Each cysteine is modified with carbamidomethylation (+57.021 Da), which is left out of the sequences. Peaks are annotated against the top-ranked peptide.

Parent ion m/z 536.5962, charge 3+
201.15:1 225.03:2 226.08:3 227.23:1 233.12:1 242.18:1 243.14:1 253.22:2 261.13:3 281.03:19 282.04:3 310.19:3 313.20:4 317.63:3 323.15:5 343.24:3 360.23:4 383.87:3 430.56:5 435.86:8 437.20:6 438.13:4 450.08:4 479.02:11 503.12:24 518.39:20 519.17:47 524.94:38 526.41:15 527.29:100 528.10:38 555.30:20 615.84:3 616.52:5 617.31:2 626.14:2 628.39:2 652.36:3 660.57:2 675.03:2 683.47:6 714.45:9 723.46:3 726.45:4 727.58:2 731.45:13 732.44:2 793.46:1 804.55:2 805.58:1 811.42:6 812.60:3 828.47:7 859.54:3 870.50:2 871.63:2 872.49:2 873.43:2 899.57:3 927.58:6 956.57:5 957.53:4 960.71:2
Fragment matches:
343.24 → y3
479.02 → y9(2+)
518.39 → y10-H2O(2+)
527.29 → y10(2+)
555.30 → b5
616.52 → y6
652.36 → b6
683.47 → y13(2+)
714.45 → y7-NH3
731.45 → y7
732.44 → y7 M+1
859.54 → y8
956.57 → y9
957.53 → y9 M+1
Likeliest peptide: QNPQSPPQDSSVTSK(+8.01)
How sure: very strong, 99%
Modifications: a heavy SILAC label on K15; Chemical formula: C59[13C]6H106N18[15N]2O27; Theoretical neutral mass: 1606.7678 Da; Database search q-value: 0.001; Neutral mass: 1606.767 Da; Order not fixed by the main ion series: Q1-N2, P3-S5, S10-V12, T13-K15

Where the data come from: Sample: Homo sapiens. Sample details: strain: HEK293 Flp-In T-REx; material: GFP-Trap immunoprecipitate from whole-cell extract; treatment: doxycycline induction of GFP-tagged bait; time: 3 h induction; extract: SDS-PAGE gel slices, in-gel trypsin digest; mixed silac conditions: parental control cells (light), GFP-NHP2 (medium), GFP-GAR1 (heavy). The proteins had been digested by trypsin. Spectra were acquired on LTQ Orbitrap Elite. The fragment scans are low resolution (about ±0.5 m/z).